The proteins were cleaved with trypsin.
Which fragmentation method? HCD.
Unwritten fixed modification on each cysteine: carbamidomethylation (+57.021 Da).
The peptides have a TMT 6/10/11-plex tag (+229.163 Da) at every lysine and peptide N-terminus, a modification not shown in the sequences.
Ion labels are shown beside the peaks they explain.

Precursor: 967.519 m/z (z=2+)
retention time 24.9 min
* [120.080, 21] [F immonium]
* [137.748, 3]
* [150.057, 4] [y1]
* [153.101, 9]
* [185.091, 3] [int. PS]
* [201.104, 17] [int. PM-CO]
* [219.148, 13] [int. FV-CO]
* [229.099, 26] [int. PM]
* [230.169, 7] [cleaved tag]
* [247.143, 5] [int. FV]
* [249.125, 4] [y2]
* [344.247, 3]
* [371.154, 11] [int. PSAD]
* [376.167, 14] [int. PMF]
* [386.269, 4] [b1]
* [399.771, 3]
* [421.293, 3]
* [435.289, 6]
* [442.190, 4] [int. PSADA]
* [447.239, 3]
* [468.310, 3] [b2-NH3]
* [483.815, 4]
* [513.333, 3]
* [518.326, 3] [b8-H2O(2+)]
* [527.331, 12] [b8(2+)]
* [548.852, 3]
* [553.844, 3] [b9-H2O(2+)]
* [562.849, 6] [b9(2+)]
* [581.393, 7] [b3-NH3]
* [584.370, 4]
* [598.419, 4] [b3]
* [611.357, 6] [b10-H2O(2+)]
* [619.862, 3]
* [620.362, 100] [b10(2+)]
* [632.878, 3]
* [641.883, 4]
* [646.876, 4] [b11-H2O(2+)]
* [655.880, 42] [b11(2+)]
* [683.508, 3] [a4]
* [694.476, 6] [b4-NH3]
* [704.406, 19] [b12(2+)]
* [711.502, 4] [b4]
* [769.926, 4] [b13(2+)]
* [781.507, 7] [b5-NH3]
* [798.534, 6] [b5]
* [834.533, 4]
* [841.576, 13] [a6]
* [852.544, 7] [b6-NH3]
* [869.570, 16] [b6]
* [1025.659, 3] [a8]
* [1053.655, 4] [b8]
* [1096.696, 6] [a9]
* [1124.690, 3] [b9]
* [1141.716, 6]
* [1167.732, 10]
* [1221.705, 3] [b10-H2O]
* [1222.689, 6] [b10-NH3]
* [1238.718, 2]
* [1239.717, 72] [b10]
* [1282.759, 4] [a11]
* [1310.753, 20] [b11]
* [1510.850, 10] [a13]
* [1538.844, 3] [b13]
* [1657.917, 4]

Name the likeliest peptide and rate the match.
1. RVIISAPSADAPMFVM 99%

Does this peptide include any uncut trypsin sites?
missed=1; after R1.

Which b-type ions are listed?
b1, b3, b4, b5, b6, b8, b9, b10, b11, b12 and b13.

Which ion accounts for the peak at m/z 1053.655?
m/z 1053.655 is labelled b8, which refers to the first 8 residues (RVIISAPS), charge 1+.

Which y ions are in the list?
y1 and y2.